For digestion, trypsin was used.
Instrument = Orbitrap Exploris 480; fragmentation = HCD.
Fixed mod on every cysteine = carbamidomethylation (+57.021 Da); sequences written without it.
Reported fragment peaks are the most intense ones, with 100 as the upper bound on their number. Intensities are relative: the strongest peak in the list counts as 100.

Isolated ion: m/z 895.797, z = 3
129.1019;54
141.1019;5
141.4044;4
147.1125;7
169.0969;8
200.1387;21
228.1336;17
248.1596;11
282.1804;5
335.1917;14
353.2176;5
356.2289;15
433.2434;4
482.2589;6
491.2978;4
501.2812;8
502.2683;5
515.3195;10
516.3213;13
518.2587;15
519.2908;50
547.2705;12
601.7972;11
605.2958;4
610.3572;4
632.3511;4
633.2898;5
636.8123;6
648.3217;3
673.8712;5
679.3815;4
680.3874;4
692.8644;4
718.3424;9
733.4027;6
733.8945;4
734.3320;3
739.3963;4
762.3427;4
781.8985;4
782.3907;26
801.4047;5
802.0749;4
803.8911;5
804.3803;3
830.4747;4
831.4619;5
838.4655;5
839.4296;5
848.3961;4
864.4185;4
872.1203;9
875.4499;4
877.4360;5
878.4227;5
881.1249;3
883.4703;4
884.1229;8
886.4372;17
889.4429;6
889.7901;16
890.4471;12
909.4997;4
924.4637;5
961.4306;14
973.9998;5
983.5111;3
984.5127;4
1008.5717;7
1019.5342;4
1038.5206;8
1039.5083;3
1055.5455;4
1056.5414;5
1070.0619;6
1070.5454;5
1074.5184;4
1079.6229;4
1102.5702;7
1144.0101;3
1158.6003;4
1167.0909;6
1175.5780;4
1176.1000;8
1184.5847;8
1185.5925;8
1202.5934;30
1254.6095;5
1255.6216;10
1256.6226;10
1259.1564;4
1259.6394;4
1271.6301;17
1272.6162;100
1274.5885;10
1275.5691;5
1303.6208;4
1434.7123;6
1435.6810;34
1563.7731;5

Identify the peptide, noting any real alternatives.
{"APIAEKEVAVATTTTPEKAETPN(+0.98)STK": 0.98}

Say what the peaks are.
[(129.1019, "y1-H2O"), (141.1019, "a2"), (147.1125, "y1"), (169.0969, "b2"), (248.1596, "y2"), (282.1804, "b3"), (335.1917, "y3"), (353.2176, "b4"), (482.2589, "b5"), (547.2705, "y5"), (601.7972, "y11++"), (610.3572, "b6"), (632.3511, "b13-H2O++"), (648.3217, "y6"), (733.4027, "b15-H2O++"), (733.8945, "b15-NH3++"), (739.3963, "b7"), (802.0749, "y23+++"), (803.8911, "y15++"), (838.4655, "b8"), (848.3961, "y8"), (872.1203, "y25+++"), (889.7901, "precursor-H2O+++"), (909.4997, "b9"), (924.4637, "y18++"), (973.9998, "y19++"), (1008.5717, "b10"), (1019.5342, "b20++"), (1038.5206, "y20++"), (1070.0619, "b21++"), (1102.5702, "y21++"), (1167.0909, "y22++"), (1176.1000, "b23++"), (1184.5847, "y11-H2O"), (1185.5925, "y11-H2O M+1"), (1202.5934, "y11"), (1259.1564, "y24++"), (1303.6208, "y12")]